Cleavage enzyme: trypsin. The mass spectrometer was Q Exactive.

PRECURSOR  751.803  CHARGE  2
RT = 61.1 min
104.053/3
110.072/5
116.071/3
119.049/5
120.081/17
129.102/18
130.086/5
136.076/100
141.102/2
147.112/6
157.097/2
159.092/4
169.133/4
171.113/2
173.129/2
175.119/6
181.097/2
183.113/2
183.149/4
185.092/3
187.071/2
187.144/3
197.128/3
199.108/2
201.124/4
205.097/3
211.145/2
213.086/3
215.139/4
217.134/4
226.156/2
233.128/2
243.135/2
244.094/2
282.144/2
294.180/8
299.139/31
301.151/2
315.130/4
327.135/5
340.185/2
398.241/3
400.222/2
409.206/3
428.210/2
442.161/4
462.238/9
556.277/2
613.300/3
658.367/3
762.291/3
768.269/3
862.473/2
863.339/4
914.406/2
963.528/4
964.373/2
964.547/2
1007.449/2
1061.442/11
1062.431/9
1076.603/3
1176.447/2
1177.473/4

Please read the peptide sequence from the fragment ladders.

The precursor is at m/z 751.803, its charge is 2+, and its neutral mass is 1501.591 Da.

y ions in order from the C-terminus, measured from water plus a proton (19.018):
y1 147.112: +128.094 = K
y2 294.180: +147.068 = F
y3 409.206: +115.026 = D
y4 556.277: +147.071 = F
y5 613.300: +57.023 = G
y6 762.291: +148.991 = C(+45.99)
y7 863.339: +101.048 = T
y8 964.373: +101.034 = T
y9 1061.442: +97.069 = P
The whole peptide (MH+) lies 441.16 above the last y ion, matching an unresolved gap

b ladder (N-terminus first), start = proton (1.007):
b2 327.135: +326.128 = tentatively Y + Y
b3 442.161: +115.026 = D

From these steps alone: {326.128}DPTTC(+45.99)GFDFK.

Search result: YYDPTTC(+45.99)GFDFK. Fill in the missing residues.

The gap of 326.128 is YY, calculated 326.127.
Calculated mass 1501.589 Da; observed 1501.591 Da.

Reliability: confident, 99%
Fragment ions:
| m/z | ion |
|---|---|
| 120.081 | imm(F) |
| 129.102 | y1-H2O+ |
| 130.086 | y1-NH3+ |
| 136.076 | imm(Y) |
| 147.112 | y1+ |
| 171.113 | int(PT-CO) |
| 181.097 | int(PT-H2O) |
| 185.092 | int(DP-CO) |
| 199.108 | int(PT) |
| 205.097 | int(GF) |
| 213.086 | int(DP) |
| 294.180 | y2+ |
| 299.139 | a2+ |
| 327.135 | b2+ |
| 409.206 | y3+ |
| 442.161 | b3+ |
| 556.277 | y4+ |
| 613.300 | y5+ |
| 762.291 | y6+ |
| 863.339 | y7+ |
| 964.373 | y8+ |
| 1061.442 | y9+ |
| 1176.447 | y10+ |
Further peaks fit a co-eluting peptide: AGGEIITFDQLALR [z=2] - y1+ 175.119, b4+ 315.130, b5+ 428.210, y7+ 862.473, y8+ 963.528, y9+ 1076.603